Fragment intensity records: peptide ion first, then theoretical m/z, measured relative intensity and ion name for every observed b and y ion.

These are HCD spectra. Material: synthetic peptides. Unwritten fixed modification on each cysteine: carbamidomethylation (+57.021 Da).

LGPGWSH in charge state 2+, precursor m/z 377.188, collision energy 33
{156.077, 1000} = y1
{171.113, 70} = b2
{243.109, 370} = y2
{292.135, 320} = y5²⁺
{429.188, 60} = y3
{486.210, 330} = y4
{583.262, 90} = y5
{640.284, 110} = y6

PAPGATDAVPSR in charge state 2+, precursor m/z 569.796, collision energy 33
{169.097, 140} = b2
{175.119, 30} = y1
{359.204, 150} = y3
{394.208, 10} = b5
{458.272, 50} = y4
{485.751, 1000} = y10²⁺
{521.270, 70} = y11²⁺
{529.309, 150} = y5
{644.336, 100} = y6
{745.384, 130} = y7
{816.421, 70} = y8
{873.442, 170} = y9
{970.495, 240} = y10
{1041.532, 20} = y11

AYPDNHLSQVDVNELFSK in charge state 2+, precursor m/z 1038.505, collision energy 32
{147.113, 180} = y1
{234.145, 360} = y2
{235.108, 90} = b2
{381.213, 380} = y3
{494.297, 240} = y4
{623.340, 80} = y5
{698.289, 230} = b6
{737.383, 140} = y6
{758.394, 110} = y13²⁺
{791.860, 100} = b14²⁺
{811.373, 240} = b7
{815.415, 120} = y14²⁺
{836.451, 240} = y7
{848.402, 80} = b15²⁺
{921.455, 1000} = y16²⁺
{921.936, 590} = b16²⁺
{951.478, 210} = y8
{1026.464, 70} = b9
{1050.547, 140} = y9
{1125.532, 120} = b10
{1178.605, 120} = y10
{1240.559, 150} = b11
{1265.637, 560} = y11
{1378.721, 210} = y12
{1582.713, 90} = b14
{1842.866, 70} = b16

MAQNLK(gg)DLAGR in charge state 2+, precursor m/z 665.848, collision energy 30
{175.119, 120} = y1
{203.085, 180} = b2
{232.140, 350} = y2
{303.178, 380} = y3
{331.143, 220} = b3
{416.262, 330} = y4
{443.759, 60} = y7²⁺
{445.186, 150} = b4
{500.780, 70} = y8²⁺
{531.289, 740} = y5
{558.270, 160} = b5
{564.810, 220} = y9²⁺
{600.328, 360} = y10²⁺
{773.426, 900} = y6
{800.408, 70} = b6
{886.510, 480} = y7
{915.435, 30} = b7
{1000.553, 1000} = y8
{1028.519, 30} = b8
{1099.556, 60} = b9
{1128.612, 200} = y9
{1199.649, 70} = y10

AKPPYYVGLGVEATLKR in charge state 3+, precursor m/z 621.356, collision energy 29
{175.119, 28} = y1
{200.139, 125} = b2
{294.695, 28} = y5²⁺
{359.216, 42} = y6²⁺
{408.751, 14} = y7²⁺
{416.298, 28} = y3
{437.261, 42} = y8²⁺
{517.346, 56} = y4
{588.383, 97} = y5
{653.380, 28} = y12²⁺
{717.425, 139} = y6
{734.912, 28} = y13²⁺
{783.438, 194} = y14²⁺
{816.494, 28} = y7
{819.440, 42} = b7
{831.964, 1000} = y15²⁺
{873.515, 83} = y8
{876.461, 14} = b8
{1043.621, 56} = y10
{1046.567, 14} = b10

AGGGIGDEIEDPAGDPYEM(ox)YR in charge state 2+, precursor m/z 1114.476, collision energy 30
{175.119, 70} = y1
{243.109, 220} = b4
{338.182, 80} = y2
{356.193, 120} = b5
{413.214, 30} = b6
{485.218, 110} = y3
{528.241, 80} = b7
{607.761, 20} = y10²⁺
{614.260, 60} = y4
{657.284, 190} = b8
{770.368, 120} = b9
{777.324, 30} = y5
{786.338, 30} = y13²⁺
{874.376, 1000} = y6
{899.411, 40} = b10
{989.403, 70} = y7
{1014.437, 130} = b11
{1046.425, 190} = y8
{1117.462, 60} = y9
{1182.527, 10} = b13
{1214.515, 730} = y10
{1329.542, 190} = y11
{1458.584, 140} = y12
{1571.668, 40} = y13

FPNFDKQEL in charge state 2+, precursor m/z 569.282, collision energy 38
{132.102, 1000} = y1
{245.128, 680} = b2
{261.145, 53} = y2
{359.171, 813} = b3
{375.184, 40} = b6²⁺
{389.203, 187} = y3
{439.214, 160} = b7²⁺
{495.748, 360} = y8²⁺
{506.240, 147} = b4
{517.298, 573} = y4
{621.267, 467} = b5
{632.325, 453} = y5
{749.362, 200} = b6
{779.393, 453} = y6
{877.420, 240} = b7
{893.436, 573} = y7
{990.489, 173} = y8
{1006.463, 40} = b8

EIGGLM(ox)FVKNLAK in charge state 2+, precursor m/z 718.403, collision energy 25
{147.113, 286} = y1
{218.150, 286} = y2
{568.828, 143} = y10²⁺
{573.372, 143} = y5
{597.339, 1000} = y11²⁺
{653.881, 143} = y12²⁺
{819.509, 143} = y7
{966.544, 143} = y8
{1193.671, 286} = y11
{1289.692, 143} = b12

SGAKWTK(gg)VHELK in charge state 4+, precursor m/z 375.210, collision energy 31
{145.061, 490} = b2
{147.113, 780} = y1
{216.098, 50} = b3
{260.197, 650} = y2
{263.653, 230} = y4²⁺
{313.187, 150} = y5²⁺
{344.193, 90} = b4
{389.239, 360} = y3
{428.247, 290} = y9³⁺
{434.256, 170} = y6²⁺
{451.926, 1000} = y10³⁺
{470.933, 470} = y11³⁺
{484.780, 350} = y7²⁺
{526.298, 860} = y4
{530.272, 150} = b5
{555.296, 80} = b9²⁺
{577.819, 570} = y8²⁺
{625.367, 610} = y5
{631.320, 70} = b6
{641.867, 250} = y9²⁺
{677.385, 30} = y10²⁺
{867.505, 180} = y6
{968.552, 210} = y7
{1154.632, 30} = y8

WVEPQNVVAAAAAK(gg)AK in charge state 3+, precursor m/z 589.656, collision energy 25
{147.113, 30} = y1
{218.150, 60} = y2
{286.155, 190} = b2
{301.685, 20} = y5²⁺
{337.203, 70} = y6²⁺
{372.722, 80} = y7²⁺
{408.240, 90} = y8²⁺
{415.198, 130} = b3
{457.775, 50} = y9²⁺
{460.288, 180} = y3
{531.325, 430} = y4
{602.362, 600} = y5
{640.309, 70} = b5
{673.399, 590} = y6
{676.886, 330} = y13²⁺
{741.407, 220} = y14²⁺
{744.436, 510} = y7
{754.352, 460} = b6
{790.941, 50} = y15²⁺
{815.473, 1000} = y8
{853.420, 500} = b7
{914.542, 370} = y9
{952.489, 160} = b8
{1013.610, 20} = y10
{1023.526, 150} = b9
{1094.563, 50} = b10
{1127.653, 20} = y11

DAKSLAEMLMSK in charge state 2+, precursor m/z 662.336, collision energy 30
{147.113, 90} = y1
{187.071, 40} = b2
{234.145, 290} = y2
{315.166, 110} = b3
{365.185, 210} = y3
{402.198, 190} = b4
{478.269, 100} = y4
{480.247, 20} = b9²⁺
{515.282, 100} = b5
{569.304, 600} = y10²⁺
{586.320, 60} = b6
{604.823, 360} = y11²⁺
{609.310, 130} = y5
{715.362, 50} = b7
{738.352, 160} = y6
{809.390, 410} = y7
{846.403, 100} = b8
{922.474, 370} = y8
{959.487, 100} = b9
{1009.506, 1000} = y9
{1090.527, 50} = b10
{1137.601, 50} = y10
{1177.559, 20} = b11

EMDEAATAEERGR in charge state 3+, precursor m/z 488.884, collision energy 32
{175.119, 30} = y1
{194.624, 20} = y3²⁺
{232.140, 20} = y2
{259.146, 60} = y4²⁺
{261.090, 20} = b2
{323.667, 20} = y5²⁺
{359.186, 100} = y6²⁺
{376.117, 10} = b3
{388.242, 30} = y3
{409.709, 300} = y7²⁺
{445.228, 680} = y8²⁺
{480.746, 1000} = y9²⁺
{517.284, 20} = y4
{545.268, 480} = y10²⁺
{602.781, 990} = y11²⁺
{646.327, 10} = y5
{668.302, 80} = y12²⁺
{717.364, 10} = y6
{818.411, 20} = y7